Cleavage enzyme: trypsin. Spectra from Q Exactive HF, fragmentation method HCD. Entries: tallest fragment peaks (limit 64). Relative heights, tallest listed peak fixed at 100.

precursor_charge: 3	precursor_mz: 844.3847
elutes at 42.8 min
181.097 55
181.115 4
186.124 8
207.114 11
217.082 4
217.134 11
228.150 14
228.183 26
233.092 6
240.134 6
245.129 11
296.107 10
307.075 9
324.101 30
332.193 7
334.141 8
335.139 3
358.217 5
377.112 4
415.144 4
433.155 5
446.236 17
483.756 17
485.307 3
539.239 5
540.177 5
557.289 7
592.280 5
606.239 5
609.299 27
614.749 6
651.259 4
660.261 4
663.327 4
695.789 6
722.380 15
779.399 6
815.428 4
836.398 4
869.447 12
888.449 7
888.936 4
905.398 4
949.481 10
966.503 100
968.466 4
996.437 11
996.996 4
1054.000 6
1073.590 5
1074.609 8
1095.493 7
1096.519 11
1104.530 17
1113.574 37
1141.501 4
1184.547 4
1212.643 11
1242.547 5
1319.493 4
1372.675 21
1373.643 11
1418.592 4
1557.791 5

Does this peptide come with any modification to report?
Yes. Modification list: carbamidomethylation on C2, carbamidomethylation on K9 and carbamidomethylation on C10.

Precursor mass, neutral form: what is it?
First m/z − 1.00728, then × 3: 2530.132 Da.

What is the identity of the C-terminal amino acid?
Lysine, K.

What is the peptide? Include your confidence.
YC[Carbamidomethyl]TDTDFAK[Carbamidomethyl]C[Carbamidomethyl]VFPFIYNGQK (0.90)

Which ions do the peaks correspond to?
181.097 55 ?
181.115 4 ?
186.124 8 ?
207.114 11 ?
217.082 4 internal TD
217.134 11 internal FP-CO
228.150 14 ?
228.183 26 ?
233.092 6 ?
240.134 6 ?
245.129 11 internal FP
296.107 10 a2+
307.075 9 ?
324.101 30 b2+
332.193 7 y3+
334.141 8 internal DFA
335.139 3 ?
358.217 5 ?
377.112 4 internal C[Carbamidomethyl]TD
415.144 4 ?
433.155 5 internal TDTD
446.236 17 y4+
483.756 17 y8++
485.307 3 ?
539.239 5 ?
540.177 5 b4+
557.289 7 y9++
592.280 5 y5-NH3+
606.239 5 ?
609.299 27 y5+
614.749 6 ?
651.259 4 b10-H2O++
660.261 4 b10++
663.327 4 ?
695.789 6 ?
722.380 15 y6+
779.399 6 y12++
815.428 4 ?
836.398 4 ?
869.447 12 y7+
888.449 7 y14++
888.936 4 ?
905.398 4 b14++
949.481 10 y8-NH3+
966.503 100 y8+
968.466 4 ?
996.437 11 ?
996.996 4 ?
1054.000 6 y17++
1073.590 5 ?
1074.609 8 ?
1095.493 7 ?
1096.519 11 ?
1104.530 17 y18++
1113.574 37 y9+
1141.501 4 ?
1184.547 4 y19++
1212.643 11 y10+
1242.547 5 ?
1319.493 4 b10+
1372.675 21 y11+
1373.643 11 ?
1418.592 4 b11+
1557.791 5 y12+

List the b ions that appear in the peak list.
b2, b4, b10, b11 and b14.

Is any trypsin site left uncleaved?
The peptide contains none.

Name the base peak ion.
m/z 966.503 is labelled y8+, which refers to the last 8 residues (PFIYNGQK), charge 1+.